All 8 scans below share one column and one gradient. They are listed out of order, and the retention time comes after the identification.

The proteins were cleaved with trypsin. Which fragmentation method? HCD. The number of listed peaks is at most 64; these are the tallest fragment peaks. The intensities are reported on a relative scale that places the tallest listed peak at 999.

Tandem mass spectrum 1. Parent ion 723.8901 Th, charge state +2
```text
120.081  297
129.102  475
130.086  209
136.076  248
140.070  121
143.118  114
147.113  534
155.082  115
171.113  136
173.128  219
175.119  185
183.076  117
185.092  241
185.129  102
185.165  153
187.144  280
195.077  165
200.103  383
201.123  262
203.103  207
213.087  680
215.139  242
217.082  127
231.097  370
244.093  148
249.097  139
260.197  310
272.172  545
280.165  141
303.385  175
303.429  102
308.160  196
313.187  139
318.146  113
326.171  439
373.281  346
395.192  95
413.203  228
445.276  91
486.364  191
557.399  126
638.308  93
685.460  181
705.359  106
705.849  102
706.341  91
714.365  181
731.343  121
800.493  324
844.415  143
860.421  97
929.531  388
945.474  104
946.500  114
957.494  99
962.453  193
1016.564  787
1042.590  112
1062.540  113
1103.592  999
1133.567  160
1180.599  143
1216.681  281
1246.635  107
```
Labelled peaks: 147.113 y1 | 260.197 y2 | 373.281 y3 | 486.364 y4 | 557.399 y5 | 685.460 y6 | 800.493 y7 | 929.531 y8 | 1016.564 y9 | 1103.592 y10 | 1216.681 y11 | 231.097 b2 | 129.102 y1-H2O | 130.086 y1-NH3 | 213.087 b2-H2O | 326.171 b3-H2O | 413.203 b4-H2O | 203.103 a2 | 173.128 int(LS-CO) | 185.129 int(AL) | 187.144 int(TL-CO) | 200.103 int(QA) | 201.123 int(LS) | 215.139 int(TL) | 217.082 int(SE) | 244.093 int(DQ) | 313.187 int(QAL)
ID: ETLSSEDQALLLK [high]
Recorded at 57.6 min

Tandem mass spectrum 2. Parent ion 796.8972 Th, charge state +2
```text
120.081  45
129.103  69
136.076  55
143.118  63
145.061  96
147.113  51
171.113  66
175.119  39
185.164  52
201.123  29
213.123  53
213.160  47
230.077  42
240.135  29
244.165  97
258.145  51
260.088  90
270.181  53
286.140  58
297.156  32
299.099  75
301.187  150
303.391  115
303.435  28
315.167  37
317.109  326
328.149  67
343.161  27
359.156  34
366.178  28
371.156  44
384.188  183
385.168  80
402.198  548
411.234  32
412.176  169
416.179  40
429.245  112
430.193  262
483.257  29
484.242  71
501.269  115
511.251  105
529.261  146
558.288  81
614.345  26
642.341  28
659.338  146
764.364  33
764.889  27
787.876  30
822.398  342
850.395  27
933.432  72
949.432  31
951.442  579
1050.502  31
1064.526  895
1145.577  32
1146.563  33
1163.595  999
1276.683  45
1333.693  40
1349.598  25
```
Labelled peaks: 147.113 y1 | 244.165 y2 | 301.187 y3 | 429.245 y4 | 558.288 y5 | 659.338 y6 | 822.398 y7 | 951.442 y8 | 1064.526 y9 | 1163.595 y10 | 1276.683 y11 | 1333.693 y12 | 145.061 b2 | 260.088 b3 | 317.109 b4 | 430.193 b5 | 529.261 b6 | 642.341 b7 | 129.103 y1-H2O | 411.234 y4-H2O | 933.432 y8-H2O | 1145.577 y10-H2O | 1146.563 y10-NH3 | 299.099 b4-H2O | 511.251 b6-H2O | 402.198 a5 | 501.269 a6 | 143.118 int(GI-CO) | 171.113 int(GI) | 185.164 int(IV-CO) | 213.160 int(IV) | 230.077 int(GDG) | 270.181 int(GIV) | 286.140 int(DGI) | 343.161 int(GDGI) | 359.156 int(TEQ) | 416.179 int(TEQG) | 136.076 immonium Y
ID: SGDGIVIEYTEQGPK [high]
Recorded at 52.4 min

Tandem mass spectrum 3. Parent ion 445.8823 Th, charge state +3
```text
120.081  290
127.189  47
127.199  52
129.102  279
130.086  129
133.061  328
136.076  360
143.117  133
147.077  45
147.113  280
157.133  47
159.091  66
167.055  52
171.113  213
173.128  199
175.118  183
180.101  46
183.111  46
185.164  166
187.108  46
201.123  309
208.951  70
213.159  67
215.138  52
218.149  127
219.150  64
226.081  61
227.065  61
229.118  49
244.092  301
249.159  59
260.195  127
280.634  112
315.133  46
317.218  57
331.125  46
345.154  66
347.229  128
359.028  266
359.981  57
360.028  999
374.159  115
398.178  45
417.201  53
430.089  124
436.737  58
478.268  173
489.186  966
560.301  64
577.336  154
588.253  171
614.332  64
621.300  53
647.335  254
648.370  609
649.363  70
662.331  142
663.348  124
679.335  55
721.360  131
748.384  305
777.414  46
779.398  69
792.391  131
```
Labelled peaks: 147.113 y1 | 218.149 y2 | 317.218 y3 | 560.301 y5 | 647.335 y6 | 748.384 y7 | 374.159 b3 | 489.186 b4 | 588.253 b5 | 345.154 b6(2+) | 129.102 y1-H2O | 130.086 y1-NH3 | 201.123 y2-NH3 | 331.125 int(SNE)
ID: RGC[+57.0215]DVTSNEVAK [high]
Recorded at 34.1 min

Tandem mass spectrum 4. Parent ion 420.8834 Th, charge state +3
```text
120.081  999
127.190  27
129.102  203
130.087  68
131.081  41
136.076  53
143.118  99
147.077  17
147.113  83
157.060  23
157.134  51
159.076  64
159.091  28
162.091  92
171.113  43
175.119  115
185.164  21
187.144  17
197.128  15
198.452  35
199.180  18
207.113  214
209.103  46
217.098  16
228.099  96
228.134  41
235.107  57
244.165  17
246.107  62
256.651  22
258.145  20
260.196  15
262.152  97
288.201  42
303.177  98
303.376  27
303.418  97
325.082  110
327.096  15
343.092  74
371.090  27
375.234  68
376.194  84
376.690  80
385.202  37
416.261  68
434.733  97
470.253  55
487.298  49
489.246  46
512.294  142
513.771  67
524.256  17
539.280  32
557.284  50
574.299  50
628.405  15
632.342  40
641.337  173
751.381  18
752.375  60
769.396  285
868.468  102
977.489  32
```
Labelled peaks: 175.119 y1 | 262.152 y2 | 375.234 y3 | 512.294 y4 | 256.651 y4(2+) | 641.337 y5 | 769.396 y6 | 385.202 y6(2+) | 868.468 y7 | 434.733 y7(2+) | 470.253 y8(2+) | 513.771 y9(2+) | 557.284 y10(2+) | 235.107 b2 | 751.381 y6-H2O | 752.375 y6-NH3 | 376.194 y6-H2O(2+) | 376.690 y6-NH3(2+) | 217.098 b2-H2O | 207.113 a2 | 131.081 int(SA-CO) | 143.118 int(AV-CO) | 159.076 int(SA) | 171.113 int(AV) | 228.099 int(SSA-H2O) | 228.134 int(VQ) | 246.107 int(SSA) | 258.145 int(SAV) | 120.081 immonium F
ID: FSSAVQEHLSR [high]
Recorded at 54.7 min

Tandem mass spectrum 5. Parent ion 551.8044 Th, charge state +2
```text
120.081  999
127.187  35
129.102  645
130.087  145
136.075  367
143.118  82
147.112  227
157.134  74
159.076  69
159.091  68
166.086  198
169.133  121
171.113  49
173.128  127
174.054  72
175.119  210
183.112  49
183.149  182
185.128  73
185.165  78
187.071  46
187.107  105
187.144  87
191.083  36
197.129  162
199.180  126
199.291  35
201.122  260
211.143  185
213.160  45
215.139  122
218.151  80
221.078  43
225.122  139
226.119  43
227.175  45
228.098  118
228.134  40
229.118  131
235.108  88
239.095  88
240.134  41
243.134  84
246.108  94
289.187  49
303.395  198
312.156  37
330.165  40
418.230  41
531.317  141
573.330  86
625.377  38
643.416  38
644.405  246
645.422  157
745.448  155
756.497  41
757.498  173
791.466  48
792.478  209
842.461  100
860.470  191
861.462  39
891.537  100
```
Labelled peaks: 147.112 y1 | 218.151 y2 | 289.187 y3 | 418.230 y4 | 531.317 y5 | 644.405 y6 | 745.448 y7 | 860.470 y8 | 243.134 b2 | 129.102 y1-H2O | 130.087 y1-NH3 | 201.122 y2-NH3 | 842.461 y8-H2O | 225.122 b2-H2O | 215.139 a2 | 330.165 a3
ID: [+42.0106]-SLDTLLEAAK [high]
Recorded at 71.8 min

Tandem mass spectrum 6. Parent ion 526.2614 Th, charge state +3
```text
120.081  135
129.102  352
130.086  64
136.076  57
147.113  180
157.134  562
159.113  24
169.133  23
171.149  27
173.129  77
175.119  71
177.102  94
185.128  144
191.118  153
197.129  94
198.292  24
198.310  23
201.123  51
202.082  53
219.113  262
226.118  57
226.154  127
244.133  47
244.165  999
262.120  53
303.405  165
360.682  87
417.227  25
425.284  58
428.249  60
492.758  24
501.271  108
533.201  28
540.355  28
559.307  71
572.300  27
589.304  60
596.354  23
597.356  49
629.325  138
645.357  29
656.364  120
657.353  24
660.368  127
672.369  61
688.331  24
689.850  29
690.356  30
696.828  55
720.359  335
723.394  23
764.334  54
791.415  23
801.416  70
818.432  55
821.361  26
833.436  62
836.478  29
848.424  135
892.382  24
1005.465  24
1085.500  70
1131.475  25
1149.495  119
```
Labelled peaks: 147.113 y1 | 244.165 y2 | 501.271 y5 | 572.300 y6 | 629.325 y7 | 696.828 y13(2+) | 185.128 b2 | 428.249 b4 | 672.369 b6 | 801.416 b7 | 1005.465 b9 | 129.102 y1-H2O | 130.086 y1-NH3 | 226.154 y2-H2O | 157.134 a2
ID: AIDKMIEM[+15.9949]GAAADPK [high]
Recorded at 57.6 min

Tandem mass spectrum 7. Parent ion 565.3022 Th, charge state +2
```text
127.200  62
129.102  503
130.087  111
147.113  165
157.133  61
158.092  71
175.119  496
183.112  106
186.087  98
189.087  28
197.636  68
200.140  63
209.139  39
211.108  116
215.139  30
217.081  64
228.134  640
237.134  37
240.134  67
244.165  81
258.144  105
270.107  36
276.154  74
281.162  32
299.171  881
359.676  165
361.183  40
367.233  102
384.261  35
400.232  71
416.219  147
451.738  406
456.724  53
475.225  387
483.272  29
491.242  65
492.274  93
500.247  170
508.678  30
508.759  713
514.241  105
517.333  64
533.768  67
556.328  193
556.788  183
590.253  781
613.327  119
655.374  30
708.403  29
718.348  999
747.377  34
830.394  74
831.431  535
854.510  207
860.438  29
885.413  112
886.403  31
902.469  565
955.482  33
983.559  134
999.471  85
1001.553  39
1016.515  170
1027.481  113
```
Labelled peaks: 175.119 y1 | 361.183 y3 | 475.225 y4 | 590.253 y5 | 718.348 y6 | 359.676 y6(2+) | 831.431 y7 | 416.219 y7(2+) | 902.469 y8 | 451.738 y8(2+) | 1016.515 y9 | 508.759 y9(2+) | 228.134 b2 | 299.171 b3 | 655.374 b6 | 955.482 b9 | 158.092 y1-NH3 | 500.247 y9-NH3(2+) | 211.108 b2-NH3 | 281.162 b3-H2O | 200.140 a2 | 556.788 prec-NH3(2+) | 186.087 int(NA)
ID: INALKDNADR [high]
Recorded at 5.0 min

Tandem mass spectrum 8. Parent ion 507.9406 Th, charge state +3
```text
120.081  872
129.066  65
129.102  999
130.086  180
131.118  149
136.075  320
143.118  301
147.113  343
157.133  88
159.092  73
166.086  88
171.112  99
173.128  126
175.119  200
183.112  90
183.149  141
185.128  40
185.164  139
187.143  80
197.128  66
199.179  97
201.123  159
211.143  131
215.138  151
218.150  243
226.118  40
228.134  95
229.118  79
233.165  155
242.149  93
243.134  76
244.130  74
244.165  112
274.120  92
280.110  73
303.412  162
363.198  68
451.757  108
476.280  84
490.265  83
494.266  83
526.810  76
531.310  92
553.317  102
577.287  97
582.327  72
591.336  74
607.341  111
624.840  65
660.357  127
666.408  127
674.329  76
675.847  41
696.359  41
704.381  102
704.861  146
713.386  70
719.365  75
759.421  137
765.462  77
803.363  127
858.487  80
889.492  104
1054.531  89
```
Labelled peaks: 147.113 y1 | 218.150 y2 | 531.310 y5 | 660.357 y6 | 759.421 y7 | 858.487 y8 | 624.840 y11(2+) | 704.861 y12(2+) | 274.120 b2 | 129.102 y1-H2O | 130.086 y1-NH3 | 201.123 y2-NH3 | 696.359 y12-NH3(2+) | 490.265 int(FDKV) | 120.081 immonium F
ID: IC[+57.0215]FDKVVEVVDAK [high]
Recorded at 69.0 min